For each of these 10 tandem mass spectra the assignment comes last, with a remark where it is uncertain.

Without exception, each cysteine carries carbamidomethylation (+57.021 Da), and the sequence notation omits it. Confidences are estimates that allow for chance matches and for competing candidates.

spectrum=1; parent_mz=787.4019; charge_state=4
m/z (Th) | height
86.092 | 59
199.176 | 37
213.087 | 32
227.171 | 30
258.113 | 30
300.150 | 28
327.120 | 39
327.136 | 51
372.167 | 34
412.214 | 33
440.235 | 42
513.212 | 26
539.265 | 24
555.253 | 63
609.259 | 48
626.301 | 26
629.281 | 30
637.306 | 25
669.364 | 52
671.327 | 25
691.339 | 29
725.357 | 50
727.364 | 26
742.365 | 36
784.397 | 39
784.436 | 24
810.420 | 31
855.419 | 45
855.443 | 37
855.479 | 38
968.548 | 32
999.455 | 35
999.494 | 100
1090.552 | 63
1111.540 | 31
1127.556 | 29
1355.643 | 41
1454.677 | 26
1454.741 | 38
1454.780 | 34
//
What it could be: {"LIADAWNAIPDNLDAVVDLQGGGHSYFFK": 0.60}
Peak identities: 555.253 = y(10)-H2O^2+ | 1355.643 = y(12) | 784.397 = b(7) | 855.443 = b(8) | 199.176 = a(2) | 999.455 = y(9) | 227.171 = b(2) | 691.339 = y(5) | 1454.677 = y(13)

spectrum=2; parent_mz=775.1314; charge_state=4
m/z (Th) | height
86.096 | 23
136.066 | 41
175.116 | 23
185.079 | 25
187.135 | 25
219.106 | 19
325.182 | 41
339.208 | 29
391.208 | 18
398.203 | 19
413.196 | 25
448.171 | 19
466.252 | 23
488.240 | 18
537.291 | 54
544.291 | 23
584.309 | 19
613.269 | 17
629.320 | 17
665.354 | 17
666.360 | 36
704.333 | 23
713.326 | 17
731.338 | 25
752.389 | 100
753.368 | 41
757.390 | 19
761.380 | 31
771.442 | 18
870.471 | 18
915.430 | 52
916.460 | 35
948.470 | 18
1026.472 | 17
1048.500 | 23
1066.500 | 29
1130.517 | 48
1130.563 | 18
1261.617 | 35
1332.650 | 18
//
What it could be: {"AGTCVLEYATPLQTLFAMSQYSQAGFSR": 0.60}
Peak identities: 915.430 = y(8) | 1130.517 = y(10) | 1066.500 = b(10) | 731.338 = b(7) | 86.096 = imm(L/I) | 175.116 = y(1) | 391.208 = y(3)-H2O | 713.326 = b(7)-H2O | 1026.472 = y(9)-NH3

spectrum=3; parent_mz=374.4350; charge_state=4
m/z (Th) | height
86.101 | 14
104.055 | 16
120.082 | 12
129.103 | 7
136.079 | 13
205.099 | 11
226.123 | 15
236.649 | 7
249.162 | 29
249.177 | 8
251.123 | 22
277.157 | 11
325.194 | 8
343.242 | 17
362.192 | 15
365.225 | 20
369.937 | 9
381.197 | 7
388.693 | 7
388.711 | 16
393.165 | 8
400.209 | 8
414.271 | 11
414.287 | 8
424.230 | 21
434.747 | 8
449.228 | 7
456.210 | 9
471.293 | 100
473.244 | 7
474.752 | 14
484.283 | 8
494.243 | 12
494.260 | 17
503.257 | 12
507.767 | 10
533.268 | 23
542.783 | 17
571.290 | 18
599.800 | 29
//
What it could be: {"MFGGPGTASRPSSSR": 0.90}
PTMs: none | Intensity explained: 39% | Protein: Vimentin (VIM, P08670) | Position in protein: 14-28 | Order not shown by the fragments: M1-G4, S9-R10, P11-R15
Peak identities: 599.800 = y(13)-H2O^2+ | 533.268 = y(5) | 251.123 = a(2) | 424.230 = y(8)^2+ | 571.290 = y(12)-H2O^2+ | 542.783 = y(11)-H2O^2+ | 494.260 = y(10)-H2O^2+ | 388.711 = y(7)^2+ | 104.055 = imm(M) | 474.752 = y(9)^2+ | 120.082 = imm(F) | 503.257 = y(10)^2+ | 369.937 = parent-H2O^4+ | 393.165 = b(4)

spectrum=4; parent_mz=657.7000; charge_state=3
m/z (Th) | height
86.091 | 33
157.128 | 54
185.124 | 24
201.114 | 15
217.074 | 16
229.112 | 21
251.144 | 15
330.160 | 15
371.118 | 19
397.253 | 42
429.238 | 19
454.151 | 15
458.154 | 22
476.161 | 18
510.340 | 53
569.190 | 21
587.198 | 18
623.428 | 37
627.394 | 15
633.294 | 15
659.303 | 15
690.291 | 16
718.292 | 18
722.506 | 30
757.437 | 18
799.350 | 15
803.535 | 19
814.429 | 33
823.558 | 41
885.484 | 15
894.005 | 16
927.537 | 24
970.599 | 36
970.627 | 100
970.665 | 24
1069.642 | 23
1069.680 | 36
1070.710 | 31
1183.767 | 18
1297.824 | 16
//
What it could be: {"AIESGDTDLVFTVLLHLK": 0.90}
PTMs: none | Intensity explained: 28% | Protein: Vacuolar protein sorting-associated protein 16 homolog (VPS16, Q9H269) | Position in protein: 565-582 | Order not shown by the fragments: A1-G5, D6-L9, F11-T12, H16-K18
Peak identities: 510.340 = y(4) | 397.253 = y(3) | 623.428 = y(5) | 1069.680 = y(9) | 970.599 = y(8) | 722.506 = y(6) | 429.238 = internal TDLV | 757.437 = y(13)^2+ | 885.484 = y(16)-NH3^2+

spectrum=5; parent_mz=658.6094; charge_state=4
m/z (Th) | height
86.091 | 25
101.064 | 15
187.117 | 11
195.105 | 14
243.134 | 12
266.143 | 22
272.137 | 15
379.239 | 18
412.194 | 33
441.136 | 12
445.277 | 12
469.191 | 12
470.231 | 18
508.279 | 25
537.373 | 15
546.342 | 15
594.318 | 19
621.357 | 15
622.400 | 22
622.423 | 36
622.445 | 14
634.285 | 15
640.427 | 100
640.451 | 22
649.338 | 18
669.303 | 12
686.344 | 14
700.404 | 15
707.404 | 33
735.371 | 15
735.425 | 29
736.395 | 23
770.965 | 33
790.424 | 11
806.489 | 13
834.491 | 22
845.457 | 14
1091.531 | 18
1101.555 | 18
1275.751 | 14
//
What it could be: {"FFGPNAEISQPPALSQLVNLYLGR": 0.60}
Peak identities: 770.965 = y(14)^2+ | 735.425 = y(6) | 508.279 = y(4) | 834.491 = y(7) | 1091.531 = b(10) | 1275.751 = y(11)

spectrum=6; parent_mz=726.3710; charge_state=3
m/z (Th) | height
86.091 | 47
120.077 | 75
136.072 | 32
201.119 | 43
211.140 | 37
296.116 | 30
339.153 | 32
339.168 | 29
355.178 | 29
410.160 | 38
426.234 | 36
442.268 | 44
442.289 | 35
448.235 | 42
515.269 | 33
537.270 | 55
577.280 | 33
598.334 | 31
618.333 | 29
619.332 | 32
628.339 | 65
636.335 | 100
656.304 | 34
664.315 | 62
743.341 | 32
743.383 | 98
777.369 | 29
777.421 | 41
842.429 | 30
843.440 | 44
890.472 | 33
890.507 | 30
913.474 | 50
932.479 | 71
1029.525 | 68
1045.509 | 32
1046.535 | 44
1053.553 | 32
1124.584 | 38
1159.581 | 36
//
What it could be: {"SPDVQPISASAAYILSEICR": 0.90}
PTMs: only the fixed ones | Intensity explained: 16% | Protein: Ras GTPase-activating protein 2 (RASA2, Q15283) | Position in protein: 336-355 | Order not shown by the fragments: S1-P6, I7-A11, I18-R20
Peak identities: 664.315 = y(5) | 448.235 = y(3) | 777.421 = y(14)^2+ | 1124.584 = y(9) | 577.280 = y(4) | 890.472 = y(7) | 1053.553 = y(8)

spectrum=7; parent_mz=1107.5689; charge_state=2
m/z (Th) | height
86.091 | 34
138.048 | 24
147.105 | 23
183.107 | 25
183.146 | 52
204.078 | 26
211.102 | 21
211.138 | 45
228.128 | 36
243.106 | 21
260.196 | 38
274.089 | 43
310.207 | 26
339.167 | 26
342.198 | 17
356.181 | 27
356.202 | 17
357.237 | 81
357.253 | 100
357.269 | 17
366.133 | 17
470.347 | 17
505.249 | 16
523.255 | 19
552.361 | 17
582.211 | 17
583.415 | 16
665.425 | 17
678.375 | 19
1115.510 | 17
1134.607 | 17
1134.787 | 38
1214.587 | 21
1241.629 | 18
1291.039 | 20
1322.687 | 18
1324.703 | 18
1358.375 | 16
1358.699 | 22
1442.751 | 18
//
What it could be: {"LEVGADMRKVHHCFHHLK": 0.60}
Peak identities: 260.196 = y(2) | 1214.587 = y(9) | 342.198 = b(3) | 1115.510 = y(8)

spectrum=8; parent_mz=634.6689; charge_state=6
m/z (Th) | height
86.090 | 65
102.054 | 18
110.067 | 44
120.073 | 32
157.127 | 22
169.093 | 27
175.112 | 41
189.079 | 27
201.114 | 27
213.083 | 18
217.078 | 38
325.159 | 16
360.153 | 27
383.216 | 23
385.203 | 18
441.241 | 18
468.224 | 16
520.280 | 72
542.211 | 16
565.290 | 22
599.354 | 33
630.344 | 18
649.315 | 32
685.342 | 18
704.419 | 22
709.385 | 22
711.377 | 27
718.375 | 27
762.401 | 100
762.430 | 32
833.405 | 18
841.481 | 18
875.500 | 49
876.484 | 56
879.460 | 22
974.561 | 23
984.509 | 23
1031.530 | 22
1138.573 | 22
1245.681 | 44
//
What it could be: {"ALVSELSEHLRDPLTSLSHTELEAAEVILEHAHR": 0.60}
Peak identities: 762.401 = y(6) | 520.280 = y(4) | 875.500 = y(7) | 1245.681 = y(11) | 649.315 = y(5) | 383.216 = y(3) | 974.561 = y(8) | 325.159 = y(5)^2+

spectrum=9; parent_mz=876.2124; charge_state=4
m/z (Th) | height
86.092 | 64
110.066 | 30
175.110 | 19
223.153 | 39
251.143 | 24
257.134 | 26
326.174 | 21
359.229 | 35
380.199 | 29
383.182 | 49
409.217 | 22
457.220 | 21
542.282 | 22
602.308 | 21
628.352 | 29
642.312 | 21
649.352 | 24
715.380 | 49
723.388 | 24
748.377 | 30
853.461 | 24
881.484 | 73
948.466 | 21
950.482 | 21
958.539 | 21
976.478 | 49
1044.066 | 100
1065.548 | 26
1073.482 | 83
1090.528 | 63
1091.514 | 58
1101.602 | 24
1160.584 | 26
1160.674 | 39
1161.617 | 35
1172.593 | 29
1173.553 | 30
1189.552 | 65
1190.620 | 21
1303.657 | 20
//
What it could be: {"HIQNPSAAELVHFLFGPLDLIVNTCSGPDIAR": 0.60}
Peak identities: 1044.066 = b(19)^2+ | 1073.482 = y(10)-NH3 | 1189.552 = y(11) | 715.380 = y(7) | 223.153 = a(2) | 748.377 = b(7) | 628.352 = y(6) | 1160.584 = b(11) | 649.352 = b(12)^2+ | 326.174 = internal PLD | 948.466 = b(9)

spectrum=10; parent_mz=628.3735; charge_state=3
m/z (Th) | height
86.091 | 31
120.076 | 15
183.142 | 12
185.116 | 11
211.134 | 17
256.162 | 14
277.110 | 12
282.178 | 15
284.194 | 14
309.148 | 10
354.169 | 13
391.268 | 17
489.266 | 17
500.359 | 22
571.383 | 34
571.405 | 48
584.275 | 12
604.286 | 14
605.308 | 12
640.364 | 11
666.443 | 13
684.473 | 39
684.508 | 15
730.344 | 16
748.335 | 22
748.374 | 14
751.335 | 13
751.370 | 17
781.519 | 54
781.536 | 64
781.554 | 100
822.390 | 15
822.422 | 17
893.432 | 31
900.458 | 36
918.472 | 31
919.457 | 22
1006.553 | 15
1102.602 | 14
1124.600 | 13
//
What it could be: {"QLETFELGLAPIAVILR": 0.90}
PTMs: none | Intensity explained: 30% | Protein: Dystonin (DST, Q03001) | Position in protein: 3434-3450 | Order not shown by the fragments: Q1-G8, L9-A10, V14-R17
Peak identities: 781.536 = y(7) | 684.473 = y(6) | 900.458 = b(8)-H2O | 571.383 = y(5) | 918.472 = b(8) | 500.359 = y(4) | 391.268 = y(7)^2+ | 730.344 = b(6)-H2O | 354.169 = b(3)-NH3

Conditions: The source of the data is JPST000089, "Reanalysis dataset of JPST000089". Origin (species): Homo sapiens. Cleaved with trypsin. Which instrument? TripleTOF 5600.